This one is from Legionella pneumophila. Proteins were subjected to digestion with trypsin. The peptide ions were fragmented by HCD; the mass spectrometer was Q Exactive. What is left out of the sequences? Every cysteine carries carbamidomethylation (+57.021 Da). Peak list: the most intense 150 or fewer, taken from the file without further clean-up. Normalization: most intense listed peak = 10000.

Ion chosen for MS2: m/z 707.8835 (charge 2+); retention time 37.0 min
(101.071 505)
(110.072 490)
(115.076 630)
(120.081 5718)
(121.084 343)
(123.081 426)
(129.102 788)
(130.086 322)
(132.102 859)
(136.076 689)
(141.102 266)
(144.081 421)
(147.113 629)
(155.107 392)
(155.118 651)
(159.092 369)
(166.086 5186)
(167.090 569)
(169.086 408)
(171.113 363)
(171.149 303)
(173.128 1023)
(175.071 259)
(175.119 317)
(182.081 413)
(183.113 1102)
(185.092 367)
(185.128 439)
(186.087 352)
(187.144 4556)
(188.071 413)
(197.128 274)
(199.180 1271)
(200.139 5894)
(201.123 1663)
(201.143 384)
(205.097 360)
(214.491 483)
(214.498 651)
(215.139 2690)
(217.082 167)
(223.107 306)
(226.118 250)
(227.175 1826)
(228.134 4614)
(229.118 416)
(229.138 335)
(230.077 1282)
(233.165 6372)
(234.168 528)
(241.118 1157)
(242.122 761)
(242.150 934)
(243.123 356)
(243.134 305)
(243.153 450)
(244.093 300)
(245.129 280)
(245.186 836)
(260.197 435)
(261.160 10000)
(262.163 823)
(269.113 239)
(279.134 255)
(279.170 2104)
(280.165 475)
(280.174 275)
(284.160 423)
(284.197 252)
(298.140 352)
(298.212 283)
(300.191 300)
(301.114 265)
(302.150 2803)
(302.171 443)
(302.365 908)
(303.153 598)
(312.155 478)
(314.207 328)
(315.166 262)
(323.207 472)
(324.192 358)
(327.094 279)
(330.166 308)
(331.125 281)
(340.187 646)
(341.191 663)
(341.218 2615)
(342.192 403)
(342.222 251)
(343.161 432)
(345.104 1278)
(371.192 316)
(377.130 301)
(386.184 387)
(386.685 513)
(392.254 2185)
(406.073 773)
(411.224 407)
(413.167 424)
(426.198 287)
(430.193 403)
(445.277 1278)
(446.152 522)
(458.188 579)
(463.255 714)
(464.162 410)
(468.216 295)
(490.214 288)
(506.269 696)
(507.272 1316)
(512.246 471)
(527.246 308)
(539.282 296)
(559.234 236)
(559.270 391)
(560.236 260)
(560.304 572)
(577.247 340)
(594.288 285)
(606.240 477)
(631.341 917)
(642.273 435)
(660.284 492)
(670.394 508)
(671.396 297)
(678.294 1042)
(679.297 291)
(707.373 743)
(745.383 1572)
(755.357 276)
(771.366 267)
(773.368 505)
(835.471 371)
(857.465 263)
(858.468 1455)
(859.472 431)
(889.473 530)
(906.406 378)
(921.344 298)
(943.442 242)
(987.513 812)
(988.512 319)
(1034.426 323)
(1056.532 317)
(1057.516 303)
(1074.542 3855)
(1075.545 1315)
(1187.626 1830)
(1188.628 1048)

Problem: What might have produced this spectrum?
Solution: NLLSELNADGQLK (prob. 0.99)

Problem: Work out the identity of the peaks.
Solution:
101.071 → immonium Q
129.102 → y_1-H2O
130.086 → y_1-NH3
147.113 → y_1
200.139 → a_2
201.143 → a_2 13C
228.134 → b_2
229.138 → b_2 13C
244.093 → int(ADG)
260.197 → y_2
301.114 → int(NAD)
312.155 → int(LSE-H2O)
314.207 → int(LLS)
323.207 → b_3-H2O
324.192 → b_3-NH3
330.166 → int(LSE)
341.218 → b_3
342.222 → b_3 13C
411.224 → b_4-NH3
445.277 → y_4
539.282 → b_5-H2O
560.304 → y_5
631.341 → y_6
745.383 → y_7
858.468 → y_8
859.472 → y_8 13C
987.513 → y_9
988.512 → y_9 13C
1056.532 → y_10-H2O
1057.516 → y_10-NH3
1074.542 → y_10
1075.545 → y_10 13C
1187.626 → y_11
1188.628 → y_11 13C

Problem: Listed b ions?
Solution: b2 and b3.